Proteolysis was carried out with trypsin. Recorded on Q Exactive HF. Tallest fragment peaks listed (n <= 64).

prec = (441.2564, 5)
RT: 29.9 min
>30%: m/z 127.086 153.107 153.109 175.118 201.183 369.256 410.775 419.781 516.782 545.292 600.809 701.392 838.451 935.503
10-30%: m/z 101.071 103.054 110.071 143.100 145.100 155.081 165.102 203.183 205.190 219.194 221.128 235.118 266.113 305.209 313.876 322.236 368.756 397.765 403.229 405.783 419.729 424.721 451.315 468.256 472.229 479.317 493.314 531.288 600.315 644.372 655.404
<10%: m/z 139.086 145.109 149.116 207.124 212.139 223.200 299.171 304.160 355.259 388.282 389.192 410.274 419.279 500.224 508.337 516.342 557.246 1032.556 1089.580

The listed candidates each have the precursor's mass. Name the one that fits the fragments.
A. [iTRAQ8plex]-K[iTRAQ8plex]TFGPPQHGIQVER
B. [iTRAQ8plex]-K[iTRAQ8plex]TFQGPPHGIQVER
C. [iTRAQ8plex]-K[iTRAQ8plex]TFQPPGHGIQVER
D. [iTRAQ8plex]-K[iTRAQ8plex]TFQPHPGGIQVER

Which one? B, [iTRAQ8plex]-K[iTRAQ8plex]TFQGPPHGIQVER. Matching the b and y ions to the spectrum gives 11 for A, 17 for B, 13 for C and 11 for D.

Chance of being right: 99%
Annotation: 175.118 -> y1, 304.160 -> y2, 403.229 -> y3, 531.288 -> y4, 644.372 -> y5, 701.392 -> y6, 838.451 -> y7, 419.729 -> y7^2, 935.503 -> y8, 468.256 -> y8^2, 1032.556 -> y9, 516.782 -> y9^2, 1089.580 -> y10, 545.292 -> y10^2, 369.256 -> b1^2, 419.781 -> b2^2, 493.314 -> b3^2, 600.315 -> y11-H2O^2, 600.809 -> y11-NH3^2, 410.775 -> b2-H2O^2, 127.086 -> internal GP-CO, 155.081 -> internal GP, 207.124 -> internal PH-CO, 235.118 -> internal PH, 299.171 -> internal GIQ, 389.192 -> internal GPPH, 101.071 -> Q immonium, 110.071 -> H immonium, 305.209 -> whole tag